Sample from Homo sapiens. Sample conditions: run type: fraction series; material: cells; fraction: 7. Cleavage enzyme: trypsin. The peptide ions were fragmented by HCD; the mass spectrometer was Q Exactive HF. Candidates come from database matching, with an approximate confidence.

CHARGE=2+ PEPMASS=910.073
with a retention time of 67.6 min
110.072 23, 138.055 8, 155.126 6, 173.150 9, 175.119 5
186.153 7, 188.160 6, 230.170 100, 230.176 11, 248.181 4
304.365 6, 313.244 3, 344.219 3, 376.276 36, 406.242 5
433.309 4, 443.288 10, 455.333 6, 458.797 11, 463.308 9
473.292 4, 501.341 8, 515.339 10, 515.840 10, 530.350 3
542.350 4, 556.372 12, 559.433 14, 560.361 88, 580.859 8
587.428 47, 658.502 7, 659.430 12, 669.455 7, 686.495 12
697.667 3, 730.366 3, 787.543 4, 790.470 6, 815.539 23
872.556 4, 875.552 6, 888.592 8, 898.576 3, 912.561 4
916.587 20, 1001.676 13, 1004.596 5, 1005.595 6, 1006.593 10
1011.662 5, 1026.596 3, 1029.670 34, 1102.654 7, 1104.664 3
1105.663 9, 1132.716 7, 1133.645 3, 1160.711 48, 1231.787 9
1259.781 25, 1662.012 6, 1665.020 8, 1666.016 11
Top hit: (tmt)-K(tmt)VETLMVPSK(tmt)
ID confidence: 99%
Mods: a TMT 6/10/11-plex tag on the N-terminus, a TMT 6/10/11-plex tag on K1 and a TMT 6/10/11-plex tag on K10; Share of listed intensity explained: 70%; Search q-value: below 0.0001; Organism: Homo sapiens
Identified fragments: 230.170 (whole tag), 376.276 (y1), 463.308 (y2), 515.339 (b5^2+), 515.840 (b5^2+ iso1), 542.350 (y3-H2O), 559.433 (a1), 560.361 (y3), 580.859 (b6^2+), 587.428 (b1), 658.502 (a2), 659.430 (y4), 686.495 (b2), 787.543 (a3), 790.470 (y5), 815.539 (b3), 888.592 (a4), 898.576 (b4-H2O), 916.587 (b4), 1001.676 (a5), 1004.596 (y7), 1005.595 (y7 iso1), 1011.662 (b5-H2O), 1029.670 (b5), 1132.716 (a6), 1133.645 (y8), 1160.711 (b6), 1231.787 (a7), 1259.781 (b7)